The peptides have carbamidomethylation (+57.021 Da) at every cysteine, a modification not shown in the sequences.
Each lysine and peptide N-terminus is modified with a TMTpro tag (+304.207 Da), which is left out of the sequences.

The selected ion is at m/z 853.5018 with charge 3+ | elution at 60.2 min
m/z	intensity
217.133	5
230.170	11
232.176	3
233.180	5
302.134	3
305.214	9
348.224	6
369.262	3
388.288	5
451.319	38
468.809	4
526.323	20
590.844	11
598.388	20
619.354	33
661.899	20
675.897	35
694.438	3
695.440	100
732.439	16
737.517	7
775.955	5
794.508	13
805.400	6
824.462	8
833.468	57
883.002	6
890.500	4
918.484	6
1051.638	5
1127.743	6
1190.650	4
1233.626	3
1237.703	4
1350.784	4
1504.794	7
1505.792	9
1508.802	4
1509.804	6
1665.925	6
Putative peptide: KAQDEGLLSDVVPFK
Match probability: 99%
Modifications: only the fixed ones
Formula: C98[13C]21H195N21[15N]6O33
Theoretical neutral mass: 2557.4937 Da
Mass error: -4.0 ppm
Explained intensity: 79%
Bond coverage: 13 of 14
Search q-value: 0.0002
Species: Homo sapiens
Order taken from the database: A2-Q3
Peak annotations:
451.319,y1+
598.388,y2+
695.440,y3+
348.224,y3++
794.508,y4+
737.517,b1+
369.262,b1++
468.809,b3++
1051.638,b4+
526.323,b4++
590.844,b5++
1237.703,b6+
619.354,b6++
1350.784,b7+
675.897,b7++
732.439,b8++
775.955,b9++
1665.925,b10+
833.468,b10++
883.002,b11++
824.462,b10-H2O++
302.134,internal SDV
305.214,whole tag

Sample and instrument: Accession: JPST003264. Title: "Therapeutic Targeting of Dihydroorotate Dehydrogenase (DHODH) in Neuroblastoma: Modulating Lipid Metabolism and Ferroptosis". Organism of origin: Homo sapiens. The sample: strain: SK-N-BE(2)C; material: cells; medium: DMEM with 10% fetal bovine serum; mixed conditions: Regorafenib vs DMSO vehicle, DHODH shRNA knockdown vs LacZ control; fraction: fraction 7. The sample was digested using trypsin. MS2 spectra: HCD, acquired on Orbitrap Fusion Lumos.